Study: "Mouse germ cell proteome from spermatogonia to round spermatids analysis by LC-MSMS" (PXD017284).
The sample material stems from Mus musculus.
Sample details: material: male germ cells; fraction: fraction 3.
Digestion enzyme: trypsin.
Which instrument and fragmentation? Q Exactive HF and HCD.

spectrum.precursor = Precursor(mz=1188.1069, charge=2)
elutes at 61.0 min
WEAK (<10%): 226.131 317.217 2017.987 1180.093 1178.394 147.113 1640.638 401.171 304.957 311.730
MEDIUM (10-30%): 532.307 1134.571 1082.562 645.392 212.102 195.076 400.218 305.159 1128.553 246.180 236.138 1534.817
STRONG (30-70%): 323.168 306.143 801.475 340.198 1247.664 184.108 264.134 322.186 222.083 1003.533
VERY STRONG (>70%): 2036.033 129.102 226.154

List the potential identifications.
NPKPSSETSTVLMSDGVLSQAVK
Conf.: very strong, 99%

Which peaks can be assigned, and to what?
y_1-H2O+ = 129.102, y_1+ = 147.113, a_2+ = 184.108, b_2-NH3+ = 195.076, b_2+ = 212.102, internal PK = 226.154, y_2+ = 246.180, y_3+ = 317.217, b_3-H2O+ = 322.186, b_3-NH3+ = 323.168, b_3+ = 340.198, internal KPSS = 400.218, y_5+ = 532.307, y_6+ = 645.392, y_8+ = 801.475, y_10+ = 1003.533, y_21++ = 1082.562, b_11+ = 1128.553, y_11+ = 1134.571, y_12+ = 1247.664, y_15+ = 1534.817, y_20-H2O+ = 2017.987, y_20+ = 2036.033